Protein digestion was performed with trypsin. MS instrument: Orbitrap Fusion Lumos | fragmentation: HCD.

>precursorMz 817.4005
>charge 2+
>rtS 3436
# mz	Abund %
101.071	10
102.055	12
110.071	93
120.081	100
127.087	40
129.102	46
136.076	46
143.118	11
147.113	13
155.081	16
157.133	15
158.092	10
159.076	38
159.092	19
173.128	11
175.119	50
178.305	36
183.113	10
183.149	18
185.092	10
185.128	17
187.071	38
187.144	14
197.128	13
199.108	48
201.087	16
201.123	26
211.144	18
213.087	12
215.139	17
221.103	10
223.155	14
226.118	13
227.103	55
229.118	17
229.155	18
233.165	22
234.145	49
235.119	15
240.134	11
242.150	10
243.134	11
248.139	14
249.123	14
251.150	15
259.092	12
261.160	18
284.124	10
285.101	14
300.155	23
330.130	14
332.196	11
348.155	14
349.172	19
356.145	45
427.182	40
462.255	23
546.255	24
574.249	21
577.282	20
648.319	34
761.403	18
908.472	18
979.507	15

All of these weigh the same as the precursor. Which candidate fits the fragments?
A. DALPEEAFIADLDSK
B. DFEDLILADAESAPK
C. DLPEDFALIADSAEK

Option A.

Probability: 0.99
Assignments:
102.055 → imm E
120.081 → imm F
129.102 → y1-H2O
147.113 → y1
159.076 → a2
187.071 → b2
234.145 → y2
300.155 → b3
330.130 → internal EEA
332.196 → internal AFI
348.155 → internal EAF
349.172 → y3
356.145 → internal PEE
427.182 → internal PEEA
462.255 → y4
574.249 → internal PEEAF
577.282 → y5
648.319 → y6
761.403 → y7
908.472 → y8
979.507 → y9